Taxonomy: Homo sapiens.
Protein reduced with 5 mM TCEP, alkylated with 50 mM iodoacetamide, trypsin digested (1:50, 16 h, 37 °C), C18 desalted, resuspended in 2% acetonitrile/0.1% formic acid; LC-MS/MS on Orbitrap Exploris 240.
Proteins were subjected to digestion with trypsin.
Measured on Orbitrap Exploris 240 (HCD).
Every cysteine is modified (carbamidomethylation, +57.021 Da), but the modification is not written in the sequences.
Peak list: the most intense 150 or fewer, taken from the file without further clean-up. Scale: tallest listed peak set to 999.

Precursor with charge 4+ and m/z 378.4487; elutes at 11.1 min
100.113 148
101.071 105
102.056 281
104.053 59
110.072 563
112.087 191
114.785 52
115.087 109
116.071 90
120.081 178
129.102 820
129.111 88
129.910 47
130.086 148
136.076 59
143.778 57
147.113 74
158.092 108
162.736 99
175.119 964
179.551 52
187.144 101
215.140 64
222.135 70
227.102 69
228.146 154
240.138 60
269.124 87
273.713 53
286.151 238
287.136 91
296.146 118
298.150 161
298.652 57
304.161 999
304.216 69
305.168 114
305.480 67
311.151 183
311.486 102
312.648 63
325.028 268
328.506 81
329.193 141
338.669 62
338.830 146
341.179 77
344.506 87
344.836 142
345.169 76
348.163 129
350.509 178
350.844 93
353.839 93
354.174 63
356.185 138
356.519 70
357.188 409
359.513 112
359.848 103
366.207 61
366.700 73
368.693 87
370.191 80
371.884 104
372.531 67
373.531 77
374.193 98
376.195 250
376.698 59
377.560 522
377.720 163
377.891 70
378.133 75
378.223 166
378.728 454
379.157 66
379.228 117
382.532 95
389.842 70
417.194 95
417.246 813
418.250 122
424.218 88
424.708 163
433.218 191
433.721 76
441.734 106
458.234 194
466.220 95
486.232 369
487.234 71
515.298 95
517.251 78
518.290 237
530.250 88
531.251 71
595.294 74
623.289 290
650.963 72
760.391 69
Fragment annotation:
y1 175.12
y2 304.16
y3 417.25
y4 518.29
y6 760.39
b2 228.15
b3 357.19
b4 486.23
b5 623.29
b6^2 376.20
b7^2 433.22
y1-17 158.09
y2-18 286.15
y2-17 287.14
b7-17^2 424.71
a1 129.11
a3 329.19
a4 458.23
a5 595.29
prec-17^4 374.19
internal TI-28 187.14
internal TI 215.14
immonium Q 101.07
immonium E 102.06
immonium H 110.07
immonium R-17 112.09
y2+i 305.17
b6^2+i 376.70
y3+i 418.25
b7^2+i 433.72
b4+i 487.23
Ranked matches:
#1 RAEEHKNQTIER - very strong
Mods: none
Elemental formula: C61H103N23O22
Matched intensity: 48%
Backbone bonds with an ion: 10 of 11
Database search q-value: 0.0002
Protein match: INO80 complex subunit B (INO80B, Q9C086)
Protein positions: 230-241
Residues the ladder does not order: R1-A2